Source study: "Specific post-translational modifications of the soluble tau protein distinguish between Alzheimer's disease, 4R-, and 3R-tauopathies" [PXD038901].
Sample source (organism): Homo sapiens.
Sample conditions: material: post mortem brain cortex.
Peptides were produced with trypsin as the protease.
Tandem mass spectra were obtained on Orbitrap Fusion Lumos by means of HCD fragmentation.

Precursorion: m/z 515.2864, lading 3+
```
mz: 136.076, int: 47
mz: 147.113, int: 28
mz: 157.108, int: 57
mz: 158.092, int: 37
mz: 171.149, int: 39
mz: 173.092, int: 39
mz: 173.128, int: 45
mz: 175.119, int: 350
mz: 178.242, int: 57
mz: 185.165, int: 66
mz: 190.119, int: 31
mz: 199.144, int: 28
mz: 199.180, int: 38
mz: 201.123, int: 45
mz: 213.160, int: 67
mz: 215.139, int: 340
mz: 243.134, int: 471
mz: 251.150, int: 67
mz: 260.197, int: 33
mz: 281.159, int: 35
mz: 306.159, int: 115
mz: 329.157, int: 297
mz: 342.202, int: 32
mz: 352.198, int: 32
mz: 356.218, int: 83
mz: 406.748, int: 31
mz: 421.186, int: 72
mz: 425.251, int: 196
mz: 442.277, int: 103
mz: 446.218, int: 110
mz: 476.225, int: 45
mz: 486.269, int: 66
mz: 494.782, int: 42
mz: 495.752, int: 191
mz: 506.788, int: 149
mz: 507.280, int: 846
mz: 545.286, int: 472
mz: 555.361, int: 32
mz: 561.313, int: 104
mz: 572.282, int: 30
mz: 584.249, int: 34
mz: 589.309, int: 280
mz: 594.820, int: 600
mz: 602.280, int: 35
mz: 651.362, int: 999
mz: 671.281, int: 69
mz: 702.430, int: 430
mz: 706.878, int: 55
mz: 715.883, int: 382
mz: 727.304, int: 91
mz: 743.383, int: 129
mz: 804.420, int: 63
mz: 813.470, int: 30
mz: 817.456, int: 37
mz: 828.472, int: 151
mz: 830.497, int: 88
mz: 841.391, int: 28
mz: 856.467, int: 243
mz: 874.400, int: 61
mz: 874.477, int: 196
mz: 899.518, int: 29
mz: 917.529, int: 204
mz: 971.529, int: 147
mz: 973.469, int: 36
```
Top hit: IEIVVVGTGDRTER
Chance of being right: 99%
Competing matches: -
Precursor mass error: +0.5 ppm; Bonds covered: 8 of 13; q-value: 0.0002; From protein: NADH dehydrogenase [ubiquinone] 1 alpha subcomplex assembly factor 3 (NDUFAF3, Q9BU61); Residues: 112-125; Protein's organism: Homo sapiens; Measured neutral mass: 1542.837 Da
Fragment annotation:
ion	m/z
y1	175.119
y4	561.313
y4^2	281.159
y8^2	446.218
y9^2	495.752
y10^2	545.286
y11^2	594.820
y12^2	651.362
y13^2	715.883
b2	243.134
b3	356.218
y1-H2O	157.108
y1-NH3	158.092
y8-NH3	874.400
y9-NH3	973.469
y13-H2O^2	706.878
a2	215.139
VV-CO internal	171.149
IV-CO internal	185.165
VV internal	199.144
IV internal	213.160
GDR internal	329.157
EIV internal	342.202